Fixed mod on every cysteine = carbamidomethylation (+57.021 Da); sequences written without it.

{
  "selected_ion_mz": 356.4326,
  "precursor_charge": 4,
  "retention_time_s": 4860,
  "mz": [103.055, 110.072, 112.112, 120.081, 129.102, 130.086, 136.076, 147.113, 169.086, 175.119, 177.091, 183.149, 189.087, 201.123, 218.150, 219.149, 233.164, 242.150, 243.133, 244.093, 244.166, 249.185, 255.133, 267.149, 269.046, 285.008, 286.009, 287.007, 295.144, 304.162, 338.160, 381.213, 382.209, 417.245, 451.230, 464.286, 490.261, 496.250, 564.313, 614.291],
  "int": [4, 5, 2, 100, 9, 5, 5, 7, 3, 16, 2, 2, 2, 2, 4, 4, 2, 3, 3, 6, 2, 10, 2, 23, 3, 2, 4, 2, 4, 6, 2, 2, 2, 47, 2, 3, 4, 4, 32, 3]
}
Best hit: (+26)-LDHKFDLM(ox)YAK
Conf.: 35%
Alternative assignments: something else (confidence 65%)
Observed mass: 1421.701 Da
Assignments:
110.07	immonium H
112.11	a1
120.08	immonium F
129.10	y1-H2O
130.09	y1-NH3
136.08	immonium Y
147.11	y1
201.12	y2-NH3
218.15	y2
255.13	b2
381.21	y3

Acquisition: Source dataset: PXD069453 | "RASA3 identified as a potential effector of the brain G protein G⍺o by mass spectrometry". Origin (species): Mus musculus. Sample conditions: material: whole brain lysate immunoprecipitate; treatment: anti-Gαo IP, GDP; dose: 100 µM nucleotide; extract: gel plug in-gel tryptic digest. Enzymatic digestion was performed using trypsin. The instrument was Q Exactive Plus.